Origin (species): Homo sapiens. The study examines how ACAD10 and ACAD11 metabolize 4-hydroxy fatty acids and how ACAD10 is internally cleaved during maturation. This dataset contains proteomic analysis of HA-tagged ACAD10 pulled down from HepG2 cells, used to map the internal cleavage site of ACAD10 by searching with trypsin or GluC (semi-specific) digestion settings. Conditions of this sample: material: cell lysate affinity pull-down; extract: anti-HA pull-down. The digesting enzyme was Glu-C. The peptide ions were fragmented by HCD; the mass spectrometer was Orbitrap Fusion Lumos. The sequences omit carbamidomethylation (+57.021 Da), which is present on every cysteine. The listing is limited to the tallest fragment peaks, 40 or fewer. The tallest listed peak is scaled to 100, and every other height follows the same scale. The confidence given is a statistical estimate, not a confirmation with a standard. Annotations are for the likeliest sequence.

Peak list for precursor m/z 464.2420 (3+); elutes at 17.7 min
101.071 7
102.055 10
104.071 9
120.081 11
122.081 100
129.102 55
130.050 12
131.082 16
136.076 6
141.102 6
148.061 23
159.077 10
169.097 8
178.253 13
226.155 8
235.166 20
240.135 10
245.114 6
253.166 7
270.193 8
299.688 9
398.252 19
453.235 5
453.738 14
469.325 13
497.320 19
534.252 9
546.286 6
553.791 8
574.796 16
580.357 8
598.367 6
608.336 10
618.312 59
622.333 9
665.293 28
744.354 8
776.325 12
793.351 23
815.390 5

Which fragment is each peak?
mz,ion
148.06,y1 +E
534.25,y4 +RTE
665.29,y5 +M
793.35,y6 +Q
270.19,b2 +LR
398.25,b3 +Q
497.32,b4 +V
598.37,b5 +T
299.69,b5^2
622.33,b10^2
130.05,y1-18
776.33,y6-17
253.17,b2-17
580.36,b5-18
469.33,a4
101.07,imm Q
102.06,imm E

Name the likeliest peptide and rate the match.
{"LRQVTQMRTEE": 0.99}

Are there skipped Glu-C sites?
1; cleavage was missed after E10.

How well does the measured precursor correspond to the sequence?
The calculated m/z is 464.2418, so the error is +0.5 ppm.

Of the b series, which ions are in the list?
b2, b3, b4, b5 and b10.